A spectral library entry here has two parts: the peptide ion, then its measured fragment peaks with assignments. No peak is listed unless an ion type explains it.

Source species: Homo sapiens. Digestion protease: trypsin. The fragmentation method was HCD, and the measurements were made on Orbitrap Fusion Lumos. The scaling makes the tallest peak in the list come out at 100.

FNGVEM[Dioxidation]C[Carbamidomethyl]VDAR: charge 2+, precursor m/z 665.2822
912.360 | 100 <y7>; 1068.450 | 59 <y9>; 120.081 | 59 <imm. F>; 246.157 | 49 <y2>; 319.142 | 32 <b3>;
783.317 | 32 <y6>; 262.120 | 24 <b2>; 361.185 | 17 <y3>; 620.286 | 14 <y5>; 245.094 | 13 <b2-NH3>;
894.351 | 13 <y7-H2O>; 1011.428 | 12 <y8>; 129.103 | 12 <GV-CO internal>; 175.120 | 11 <y1>; 390.216 | 7 <a4>;
1182.490 | 7 <y10>; 460.254 | 6 <y4>; 271.141 | 6 <NGV internal>; 172.072 | 5 <NG internal>; 234.125 | 5 <a2>;
301.131 | 5 <b3-H2O>; 302.116 | 4 <b3-NH3>; 656.783 | 4 <prec-H2O^2 13C>; 1165.467 | 4 <y10-NH3>; 157.098 | 3 <GV internal>;
656.286 | 3 <prec-H2O^2>; 418.208 | 3 <b4>; 456.684 | 3 <y7^2>; 401.184 | 2 <b4-NH3>; 591.753 | 2 <y10^2>
Reliability: 90%